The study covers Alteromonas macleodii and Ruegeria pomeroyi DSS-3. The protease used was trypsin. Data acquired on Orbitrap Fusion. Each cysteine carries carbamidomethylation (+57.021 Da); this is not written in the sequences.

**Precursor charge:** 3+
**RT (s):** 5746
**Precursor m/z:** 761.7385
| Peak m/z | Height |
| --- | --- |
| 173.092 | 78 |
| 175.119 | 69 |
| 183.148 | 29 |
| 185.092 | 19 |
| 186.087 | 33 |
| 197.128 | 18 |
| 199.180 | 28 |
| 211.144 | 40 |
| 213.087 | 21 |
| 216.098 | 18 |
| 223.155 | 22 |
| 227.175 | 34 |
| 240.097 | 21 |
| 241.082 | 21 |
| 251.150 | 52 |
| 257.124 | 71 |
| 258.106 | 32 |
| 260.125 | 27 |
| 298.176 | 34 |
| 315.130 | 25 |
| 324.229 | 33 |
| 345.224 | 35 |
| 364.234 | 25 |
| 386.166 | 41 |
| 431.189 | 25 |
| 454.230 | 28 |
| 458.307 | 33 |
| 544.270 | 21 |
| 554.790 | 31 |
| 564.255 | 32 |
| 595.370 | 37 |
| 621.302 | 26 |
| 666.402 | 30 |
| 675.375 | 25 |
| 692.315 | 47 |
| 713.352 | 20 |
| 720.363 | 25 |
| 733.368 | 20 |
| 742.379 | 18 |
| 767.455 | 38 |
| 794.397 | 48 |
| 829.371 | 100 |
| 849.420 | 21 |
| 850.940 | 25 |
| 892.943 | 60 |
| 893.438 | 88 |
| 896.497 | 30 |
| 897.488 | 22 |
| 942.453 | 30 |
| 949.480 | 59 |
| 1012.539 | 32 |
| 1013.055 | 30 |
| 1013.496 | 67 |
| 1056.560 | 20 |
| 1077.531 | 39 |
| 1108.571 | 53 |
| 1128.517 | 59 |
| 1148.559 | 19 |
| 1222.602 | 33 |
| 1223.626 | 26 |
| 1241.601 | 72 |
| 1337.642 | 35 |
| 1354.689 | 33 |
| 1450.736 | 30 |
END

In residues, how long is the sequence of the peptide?
It has 21 residues.

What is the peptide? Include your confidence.
TASPLILHLDNPDETAHLAVR, almost certain, 99%

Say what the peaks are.
173.092 [b2], 175.119 [y1], 260.125 [b3], 298.176 [internal SPL], 324.229 [internal PLI], 345.224 [y3], 364.234 [internal ILH], 458.307 [y4], 554.790 [y10^2], 595.370 [y5], 666.402 [y6], 767.455 [y7], 794.397 [y14^2], 850.940 [y15^2], 896.497 [y8], 1012.539 [y18^2], 1108.571 [y10], 1222.602 [y11], 1337.642 [y12], 1450.736 [y13]
Further peaks fit a co-eluting peptide: AGQELSSQQILDAIHQCQTR (3+, m/z 761.71): 257.124 [b3], 386.166 [b4], 564.255 [y4], 692.315 [y5], 829.371 [y6], 942.453 [y7], 1013.496 [y8], 1128.517 [y9], 1241.601 [y10], 1354.689 [y11]